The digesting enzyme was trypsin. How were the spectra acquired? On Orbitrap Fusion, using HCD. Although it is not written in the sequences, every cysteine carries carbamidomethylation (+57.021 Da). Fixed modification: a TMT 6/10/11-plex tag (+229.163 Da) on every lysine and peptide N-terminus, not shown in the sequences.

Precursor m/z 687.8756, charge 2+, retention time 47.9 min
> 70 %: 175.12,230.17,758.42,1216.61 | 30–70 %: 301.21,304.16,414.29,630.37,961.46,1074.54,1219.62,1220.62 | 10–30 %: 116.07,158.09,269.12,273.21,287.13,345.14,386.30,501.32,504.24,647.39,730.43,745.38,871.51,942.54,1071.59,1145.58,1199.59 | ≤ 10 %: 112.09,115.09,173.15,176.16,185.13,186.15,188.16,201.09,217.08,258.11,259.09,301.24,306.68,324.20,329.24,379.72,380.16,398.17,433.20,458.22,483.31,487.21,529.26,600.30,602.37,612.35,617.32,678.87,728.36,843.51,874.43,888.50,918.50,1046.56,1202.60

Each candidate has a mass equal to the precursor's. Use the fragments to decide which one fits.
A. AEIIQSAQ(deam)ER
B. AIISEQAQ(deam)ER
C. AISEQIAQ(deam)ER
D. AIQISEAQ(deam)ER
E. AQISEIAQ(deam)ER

C. Matching b and y ions: 9 for A, 11 for B, 17 for C, 11 for D and 11 for E.

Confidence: 0.99
Fragment matches: 175.12 y1 | 304.16 y2 | 433.20 y3 | 504.24 y4 | 617.32 y5 | 745.38 y6 | 874.43 y7 | 961.46 y8 | 1074.54 y9 | 301.21 b1 | 414.29 b2 | 501.32 b3 | 630.37 b4 | 758.42 b5 | 871.51 b6 | 942.54 b7 | 1071.59 b8 | 158.09 y1-NH3 | 287.13 y2-NH3 | 487.21 y4-NH3 | 600.30 y5-NH3 | 728.36 y6-NH3 | 529.26 y9-NH3^2 | 483.31 b3-H2O | 612.35 b4-H2O | 273.21 a1 | 386.30 a2 | 602.37 a4 | 730.43 a5 | 843.51 a6 | 678.87 prec-H2O^2 | 185.13 internal-IA | 201.09 internal-AQ(deam) | 217.08 internal-SE | 258.11 internal-EQ | 259.09 internal-Q(deam)E | 345.14 internal-SEQ | 458.22 internal-ISEQ | 112.09 immonium R-NH3 | 230.17 cleaved tag